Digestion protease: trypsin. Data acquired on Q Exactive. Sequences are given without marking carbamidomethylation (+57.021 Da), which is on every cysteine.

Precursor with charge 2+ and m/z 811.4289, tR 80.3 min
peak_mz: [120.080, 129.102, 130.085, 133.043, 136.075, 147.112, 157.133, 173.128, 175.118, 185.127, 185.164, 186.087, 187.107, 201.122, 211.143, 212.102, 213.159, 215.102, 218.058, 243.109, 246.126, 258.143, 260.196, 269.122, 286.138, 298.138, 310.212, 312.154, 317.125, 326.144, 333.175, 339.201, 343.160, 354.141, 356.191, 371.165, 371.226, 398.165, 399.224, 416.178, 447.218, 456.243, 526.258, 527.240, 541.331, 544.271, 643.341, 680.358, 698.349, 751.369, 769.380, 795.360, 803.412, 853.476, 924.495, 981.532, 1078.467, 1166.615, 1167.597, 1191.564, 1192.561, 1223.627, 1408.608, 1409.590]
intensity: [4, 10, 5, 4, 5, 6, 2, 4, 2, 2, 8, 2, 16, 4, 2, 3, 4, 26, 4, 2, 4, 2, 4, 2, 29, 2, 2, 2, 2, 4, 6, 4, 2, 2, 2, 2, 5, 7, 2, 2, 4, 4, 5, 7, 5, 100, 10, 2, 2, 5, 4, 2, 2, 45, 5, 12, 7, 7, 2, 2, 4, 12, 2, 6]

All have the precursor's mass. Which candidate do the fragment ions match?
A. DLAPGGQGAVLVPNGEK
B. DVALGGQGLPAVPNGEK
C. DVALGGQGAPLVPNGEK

Answer: C
Ion matches (b and y): 5 for A, 13 for B and 15 for C.

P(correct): 99%
Labelled peaks:
ion	m/z
y1-H2O+	129.102
y1-NH3+	130.085
y1+	147.112
int(AL-CO)	157.133
int(AL)	185.127
int(LV-CO)	185.164
int(GQ)	186.087
a2+	187.107
int(PL)	211.143
int(PN)	212.102
int(LV)	213.159
b2+	215.102
int(GGQ)	243.109
a3+	258.143
int(PNG)	269.122
b3+	286.138
int(PLV)	310.212
y3+	333.175
int(GAPL)	339.201
int(LGGQ)	356.191
a4+	371.226
int(PNGE)	398.165
b4+	399.224
y4+	447.218
b5+	456.243
y5-H2O+	526.258
y5-NH3+	527.240
y5+	544.271
y6+	643.341
b8+	698.349
b9-H2O+	751.369
b9+	769.380
y8+	853.476
y10+	981.532
y12+	1166.615
y13+	1223.627